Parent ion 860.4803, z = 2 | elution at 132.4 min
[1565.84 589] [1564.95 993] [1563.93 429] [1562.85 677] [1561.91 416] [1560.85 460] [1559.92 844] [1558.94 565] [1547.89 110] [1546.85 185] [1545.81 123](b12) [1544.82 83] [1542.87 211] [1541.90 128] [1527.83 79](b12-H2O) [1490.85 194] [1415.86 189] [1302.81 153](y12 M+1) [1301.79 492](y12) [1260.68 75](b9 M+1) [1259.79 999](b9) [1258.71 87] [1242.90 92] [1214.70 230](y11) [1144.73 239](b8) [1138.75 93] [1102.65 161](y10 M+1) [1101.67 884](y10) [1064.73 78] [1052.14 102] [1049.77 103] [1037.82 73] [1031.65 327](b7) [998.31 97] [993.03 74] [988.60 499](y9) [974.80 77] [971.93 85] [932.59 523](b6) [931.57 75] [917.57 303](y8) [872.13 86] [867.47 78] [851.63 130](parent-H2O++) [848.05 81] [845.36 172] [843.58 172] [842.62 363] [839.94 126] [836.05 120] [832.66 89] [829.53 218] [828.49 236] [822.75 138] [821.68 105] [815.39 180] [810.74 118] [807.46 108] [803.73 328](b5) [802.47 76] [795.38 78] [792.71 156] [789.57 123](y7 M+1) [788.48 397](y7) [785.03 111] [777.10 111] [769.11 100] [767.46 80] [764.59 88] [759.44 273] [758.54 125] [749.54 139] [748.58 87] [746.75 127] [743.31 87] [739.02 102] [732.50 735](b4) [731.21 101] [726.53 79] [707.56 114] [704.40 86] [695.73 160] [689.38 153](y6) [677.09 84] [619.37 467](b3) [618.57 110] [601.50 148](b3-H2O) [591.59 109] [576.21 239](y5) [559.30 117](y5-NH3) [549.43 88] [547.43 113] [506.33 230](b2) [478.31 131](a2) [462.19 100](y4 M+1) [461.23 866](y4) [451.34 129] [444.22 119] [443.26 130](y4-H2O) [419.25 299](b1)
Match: (+304.21)-NSILAQ(+0.98)VLDQSAR
ID confidence: 99%
Modifications: a TMTpro tag on the N-terminus and deamidation on Q6
Theoretical neutral mass: 1718.9488 Da
Mass error: -1.6 ppm
Share of listed intensity explained: 44%
Bonds covered: 10 of 12
Precursor neutral mass: 1718.946 Da

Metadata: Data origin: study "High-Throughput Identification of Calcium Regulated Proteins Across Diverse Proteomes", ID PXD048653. Taxon: Homo sapiens. HEK293T lysate mixed with EGTA, CaCl2, MgCl2 or both, heated 42-62 °C, soluble fraction collected; reduced, alkylated, SP3 cleanup, LysC/trypsin digestion, TMTpro labelling, fractionation; Orbitrap Eclipse LC-MS/MS. Recorded for this sample: strain: HEK293T; material: cell lysate, soluble fraction after heating; treatment: thermal gradient 42-62 °C (PISA); fraction: 2. Proteins were subjected to digestion with trypsin. Tandem mass spectra were obtained on Orbitrap Eclipse by means of CID fragmentation. Low-resolution MS/MS; allow 0.5 m/z on fragment masses.